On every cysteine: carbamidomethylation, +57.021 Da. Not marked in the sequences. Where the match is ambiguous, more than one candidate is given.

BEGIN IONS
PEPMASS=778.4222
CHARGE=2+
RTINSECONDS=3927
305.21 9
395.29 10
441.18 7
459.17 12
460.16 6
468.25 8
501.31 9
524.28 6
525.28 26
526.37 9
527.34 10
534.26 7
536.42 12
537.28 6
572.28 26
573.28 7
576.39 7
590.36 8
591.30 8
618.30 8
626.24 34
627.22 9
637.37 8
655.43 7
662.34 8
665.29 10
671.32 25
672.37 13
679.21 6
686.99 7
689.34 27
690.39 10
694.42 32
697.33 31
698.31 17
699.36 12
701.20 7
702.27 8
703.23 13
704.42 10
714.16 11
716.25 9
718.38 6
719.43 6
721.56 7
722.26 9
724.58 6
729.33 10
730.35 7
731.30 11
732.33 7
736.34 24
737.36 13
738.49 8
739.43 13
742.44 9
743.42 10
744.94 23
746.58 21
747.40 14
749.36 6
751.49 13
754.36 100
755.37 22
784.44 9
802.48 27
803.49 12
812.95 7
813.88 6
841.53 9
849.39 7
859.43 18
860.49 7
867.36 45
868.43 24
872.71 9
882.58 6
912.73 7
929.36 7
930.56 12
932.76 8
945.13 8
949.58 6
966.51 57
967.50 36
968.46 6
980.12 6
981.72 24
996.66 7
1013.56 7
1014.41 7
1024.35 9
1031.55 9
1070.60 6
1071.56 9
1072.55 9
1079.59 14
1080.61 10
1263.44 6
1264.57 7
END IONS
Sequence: EFSLIVLGATGYTGK
Estimated probability: 99%
Could also be: nothing close
Modifications: none
Chemical formula: C72H114N16O22
Calculated mass: 1554.8294 Da
Backbone bonds with an ion: 9 of 14
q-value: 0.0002
Observed mass: 1554.830 Da
Residues the ladder does not order: E1-L4, T13-K15
Identified fragments: 754.36 y8, 966.51 y10, 867.36 y9, 967.50 y10+i, 626.24 y6, 697.33 y7, 689.34 b6, 802.48 b7, 525.28 y5, 572.28 b5-H2O, 671.32 b6-H2O, 736.34 y8-H2O, 868.43 y9+i, 755.37 y8+i, 859.43 b8, 698.31 y7+i, 1079.59 y11, 672.37 b6-H2O+i, 459.17 b4-H2O, 803.49 b7+i, 930.56 b9, 1080.61 y11+i, 690.39 b6+i, 784.44 b7-H2O, 1031.55 b10, 841.53 b8-H2O, 627.22 y6+i, 526.37 y5+i, 305.21 y3, 468.25 y4, 590.36 b5, 860.49 b8+i, 849.39 y9-H2O, 1013.56 b10-H2O, 1070.60 b11-H2O, 949.58 y10-NH3

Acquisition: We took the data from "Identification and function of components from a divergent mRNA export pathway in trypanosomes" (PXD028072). Organism(s): Trypanosoma cruzi Dm28c. Recorded for this sample: strain: Dm28c; genotype: wild type. Proteins were subjected to digestion with trypsin. The spectra were recorded on LTQ Orbitrap XL ETD. Fragment tolerance: 0.5 m/z.